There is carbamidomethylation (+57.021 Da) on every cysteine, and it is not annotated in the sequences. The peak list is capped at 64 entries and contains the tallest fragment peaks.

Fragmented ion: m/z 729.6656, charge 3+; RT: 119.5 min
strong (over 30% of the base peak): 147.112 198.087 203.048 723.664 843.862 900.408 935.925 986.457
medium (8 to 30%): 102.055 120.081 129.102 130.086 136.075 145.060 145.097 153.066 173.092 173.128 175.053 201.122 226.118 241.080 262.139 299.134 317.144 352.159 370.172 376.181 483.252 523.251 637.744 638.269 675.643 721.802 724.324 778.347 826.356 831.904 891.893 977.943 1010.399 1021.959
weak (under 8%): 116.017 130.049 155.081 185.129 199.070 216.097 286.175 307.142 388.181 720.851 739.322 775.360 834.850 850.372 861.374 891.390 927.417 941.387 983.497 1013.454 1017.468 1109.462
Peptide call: GSATALMIRESEDSTDFNDK - secure
Modifications: none
Formula: C89H143N25O37S
Theoretical neutral mass: 2185.9797 Da
Mass error: -2.2 ppm
Share of listed intensity explained: 73%
Cleavages seen: 15 of 19
Protein: Small ribosomal subunit protein uS2m (MRPS2, Q9Y399)
Ions assigned:
- 900.408: y15++
- 935.925: y16++
- 843.862: y14++
- 147.112: y1
- 986.457: y17++
- 198.087: b3-H2O
- 723.664: precursor-H2O+++
- 129.102: y1-H2O
- 523.251: y4
- 778.347: y13++
- 130.086: y1-NH3
- 173.092: int AT
- 826.356: y7
- 317.144: b4
- 145.060: b2
- 1021.959: y18++
- 120.081: immonium F
- 721.802: y12++
- 376.181: y3
- 299.134: b4-H2O
- 102.055: immonium E
- 891.893: y15-NH3++
- 262.139: y2
- 483.252: b6-H2O
- 145.097: int AT-CO
- 638.269: y5
- 977.943: y17-NH3++
- 927.417: y16-NH3++
- 388.181: b5
- 941.387: y8
- 155.081: int AT-H2O
- 286.175: int TAL
- 1013.454: y18-NH3++
- 775.360: b15++
- 185.129: int AL
- 739.322: y6
- 834.850: y14-H2O++
- 216.097: b3

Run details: Sampled organism(s): Homo sapiens. Experimental condition: material: colorectal tissue, microdissected cells (FFPE); clinical group: normal mucosa. Dissociation method: HCD.